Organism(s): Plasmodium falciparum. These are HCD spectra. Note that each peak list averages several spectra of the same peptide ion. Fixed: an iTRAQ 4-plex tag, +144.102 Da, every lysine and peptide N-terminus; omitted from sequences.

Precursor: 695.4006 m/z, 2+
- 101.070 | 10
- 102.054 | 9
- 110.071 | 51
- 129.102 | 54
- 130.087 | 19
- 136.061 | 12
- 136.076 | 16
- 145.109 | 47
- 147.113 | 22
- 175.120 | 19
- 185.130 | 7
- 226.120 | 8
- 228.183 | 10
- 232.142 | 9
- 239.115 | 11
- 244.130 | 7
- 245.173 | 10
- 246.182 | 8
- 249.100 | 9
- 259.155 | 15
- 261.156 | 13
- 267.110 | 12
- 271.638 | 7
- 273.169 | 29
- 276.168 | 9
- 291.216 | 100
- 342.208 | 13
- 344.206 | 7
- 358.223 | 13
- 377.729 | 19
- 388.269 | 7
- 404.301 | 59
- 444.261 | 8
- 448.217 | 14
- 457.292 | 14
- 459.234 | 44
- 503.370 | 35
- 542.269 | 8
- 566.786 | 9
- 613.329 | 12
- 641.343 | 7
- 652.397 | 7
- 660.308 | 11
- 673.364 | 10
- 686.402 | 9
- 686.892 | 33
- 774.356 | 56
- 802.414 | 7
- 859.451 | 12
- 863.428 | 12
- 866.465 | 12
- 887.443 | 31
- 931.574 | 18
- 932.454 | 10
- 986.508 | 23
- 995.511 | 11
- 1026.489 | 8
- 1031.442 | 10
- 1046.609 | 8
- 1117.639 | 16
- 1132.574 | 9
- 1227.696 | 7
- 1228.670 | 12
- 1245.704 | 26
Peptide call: QADSNNIVIK (0.99)
Calculated monoisotopic mass: 1388.7867 Da | Explained intensity: 49% | Backbone bonds with an ion: 8 of 9 | Stretches of unproven order: S4-N5
Peak labels: y1 = 291.216 | y2 = 404.301 | b6 = 774.356 | cleaved tag = 145.109 | b3 = 459.234 | y3 = 503.370 | parent-NH3++ = 686.892 | b7 = 887.443 | b1 = 273.169 | b8 = 986.508 | y7 = 931.574 | y9 = 1117.639 | a7 = 859.451 | b5 = 660.308 | imm(Q) = 101.070 | a1 = 245.173 | parent-H2O++ = 686.402 | y8 = 1046.609 | b2 = 344.206